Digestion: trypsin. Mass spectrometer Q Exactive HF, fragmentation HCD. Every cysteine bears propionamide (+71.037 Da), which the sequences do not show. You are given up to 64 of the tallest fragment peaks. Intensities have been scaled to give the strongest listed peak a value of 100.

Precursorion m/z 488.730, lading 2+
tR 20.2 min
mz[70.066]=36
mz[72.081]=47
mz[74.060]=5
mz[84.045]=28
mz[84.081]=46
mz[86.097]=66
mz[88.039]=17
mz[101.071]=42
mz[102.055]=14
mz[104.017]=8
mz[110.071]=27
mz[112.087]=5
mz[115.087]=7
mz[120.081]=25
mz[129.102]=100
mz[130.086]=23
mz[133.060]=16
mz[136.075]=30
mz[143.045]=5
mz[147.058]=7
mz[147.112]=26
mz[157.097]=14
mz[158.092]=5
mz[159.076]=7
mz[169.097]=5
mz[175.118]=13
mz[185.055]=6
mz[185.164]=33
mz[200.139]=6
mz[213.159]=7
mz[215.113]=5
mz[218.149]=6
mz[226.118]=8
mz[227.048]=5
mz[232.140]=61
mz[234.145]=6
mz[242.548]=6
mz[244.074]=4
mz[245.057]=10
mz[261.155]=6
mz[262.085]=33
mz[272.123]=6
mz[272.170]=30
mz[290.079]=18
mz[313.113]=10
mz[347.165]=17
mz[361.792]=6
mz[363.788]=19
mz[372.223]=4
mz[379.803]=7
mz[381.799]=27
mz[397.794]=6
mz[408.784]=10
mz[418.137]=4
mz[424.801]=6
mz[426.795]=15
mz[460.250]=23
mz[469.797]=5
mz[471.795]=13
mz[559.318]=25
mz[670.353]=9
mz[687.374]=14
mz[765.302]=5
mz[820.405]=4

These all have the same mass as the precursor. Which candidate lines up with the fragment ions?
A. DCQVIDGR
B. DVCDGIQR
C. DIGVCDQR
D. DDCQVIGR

The answer is DCQVIDGR, option A. Number of matched b and y ions: 8 for A, 1 for B, 1 for C and 2 for D.

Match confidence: 0.99
Labelled peaks: 175.118: y1, 232.140: y2, 347.165: y3, 460.250: y4, 559.318: y5, 687.374: y6, 290.079: b2, 418.137: b3, 158.092: y1-NH3, 215.113: y2-NH3, 670.353: y6-NH3, 88.039: a1, 262.085: a2, 72.081: immonium V, 84.045: immonium Q-NH3, 86.097: immonium L/I, 101.071: immonium Q, 112.087: immonium R-NH3